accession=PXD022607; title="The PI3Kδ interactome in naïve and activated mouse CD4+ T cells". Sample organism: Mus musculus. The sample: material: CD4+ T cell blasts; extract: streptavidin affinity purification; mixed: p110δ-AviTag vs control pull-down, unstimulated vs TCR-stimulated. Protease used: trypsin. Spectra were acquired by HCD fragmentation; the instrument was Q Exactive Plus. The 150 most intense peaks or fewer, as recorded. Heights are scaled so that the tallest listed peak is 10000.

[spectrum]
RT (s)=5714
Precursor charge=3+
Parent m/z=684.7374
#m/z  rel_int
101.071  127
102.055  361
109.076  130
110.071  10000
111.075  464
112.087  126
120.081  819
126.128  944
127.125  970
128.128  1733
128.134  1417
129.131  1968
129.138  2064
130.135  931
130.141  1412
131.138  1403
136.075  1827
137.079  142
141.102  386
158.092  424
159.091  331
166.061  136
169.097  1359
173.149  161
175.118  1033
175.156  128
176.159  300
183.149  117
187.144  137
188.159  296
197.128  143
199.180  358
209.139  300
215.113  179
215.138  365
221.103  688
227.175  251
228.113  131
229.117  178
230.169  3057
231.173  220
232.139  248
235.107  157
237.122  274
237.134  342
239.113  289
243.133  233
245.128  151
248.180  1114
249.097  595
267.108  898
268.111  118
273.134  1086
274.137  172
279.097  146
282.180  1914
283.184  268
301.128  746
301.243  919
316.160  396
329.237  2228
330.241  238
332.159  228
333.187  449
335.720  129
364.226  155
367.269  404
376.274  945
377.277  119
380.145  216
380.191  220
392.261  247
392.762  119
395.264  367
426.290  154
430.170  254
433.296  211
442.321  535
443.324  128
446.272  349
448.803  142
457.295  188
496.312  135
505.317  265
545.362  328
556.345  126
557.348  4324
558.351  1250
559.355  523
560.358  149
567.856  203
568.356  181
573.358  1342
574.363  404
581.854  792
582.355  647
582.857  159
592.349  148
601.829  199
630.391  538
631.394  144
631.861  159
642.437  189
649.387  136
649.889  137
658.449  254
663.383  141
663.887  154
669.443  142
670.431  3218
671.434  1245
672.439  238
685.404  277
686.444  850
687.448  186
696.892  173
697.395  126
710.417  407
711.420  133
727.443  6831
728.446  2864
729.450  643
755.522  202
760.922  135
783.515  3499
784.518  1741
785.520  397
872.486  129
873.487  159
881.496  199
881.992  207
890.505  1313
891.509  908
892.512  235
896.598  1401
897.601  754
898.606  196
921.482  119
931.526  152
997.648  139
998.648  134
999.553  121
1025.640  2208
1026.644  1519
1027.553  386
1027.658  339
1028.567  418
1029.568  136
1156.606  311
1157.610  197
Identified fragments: 102.055 imm E, 110.071 imm H, 111.075 imm H 13C, 112.087 imm R-NH3, 126.128 reporter, 127.125 reporter, 128.128 reporter, 128.134 reporter, 129.131 reporter, 129.138 reporter, 130.135 reporter, 130.141 reporter, 131.138 reporter, 136.075 imm Y, 137.079 imm Y 13C, 141.102 int(PA-CO), 158.092 y1-NH3, 169.097 int(PA), 175.118 y1, 187.144 int(IT-CO), 197.128 int(IT-H2O), 199.180 int(IL-CO), 215.113 y2-NH3, 215.138 int(IT), 227.175 int(IL), 229.117 int(LD), 230.169 cleaved tag, 231.173 cleaved tag 13C, 232.139 y2, 239.113 int(EH-CO), 243.133 int(LE), 249.097 int(EH-H2O), 267.108 int(EH), 268.111 int(EH) 13C, 273.134 int(HY-CO), 274.137 int(HY-CO) 13C, 282.180 int(PAL), 283.184 int(PAL) 13C, 301.128 int(HY), 301.243 a1, 316.160 y3-NH3, 329.237 b1, 330.241 b1 13C, 332.159 int(YPA), 333.187 y3, 364.226 y7²⁺, 380.191 int(LEH), 395.264 int(PALI), 430.170 int(EHY), 442.321 b2, 443.324 b2 13C, 446.272 y4, 496.312 int(PALIT), 557.348 b3, 558.351 b3 13C, 559.355 b3 13C2, 560.358 b3 13C3, 581.854 b8²⁺, 582.355 b8²⁺ 13C, 582.857 b8²⁺ 13C2, 630.391 y6, 631.394 y6 13C, 642.437 a4, 663.383 b9²⁺, 663.887 b9²⁺ 13C, 670.431 b4, 671.434 b4 13C, 672.439 b4 13C2, 710.417 y7-NH3, 711.420 y7-NH3 13C, 727.443 y7, 728.446 y7 13C, 729.450 y7 13C2, 755.522 a5, 783.515 b5, 784.518 b5 13C, 785.520 b5 13C2, 873.487 y8-NH3, 890.505 y8, 891.509 y8 13C, 892.512 y8 13C2, 896.598 b6, 897.601 b6 13C, 898.606 b6 13C2, 997.648 a7, 998.648 a7 13C, 1025.640 b7, 1026.644 b7 13C, 1156.606 y10, 1157.610 y10 13C
Assignment: [TMT6plex]-VLDILLEHYPALITGR (firm)
Mods: a TMT 6/10/11-plex tag on the N-terminus; Monoisotopic mass: 2051.1982 Da; Error: -3.8 ppm; Matched intensity: 84%; Protein: Testis-expressed protein 10 (Tex10, Q3URQ0); Location: 163-178; Precursor neutral mass: 2051.190 Da; Order not shown by the fragments: A11-L12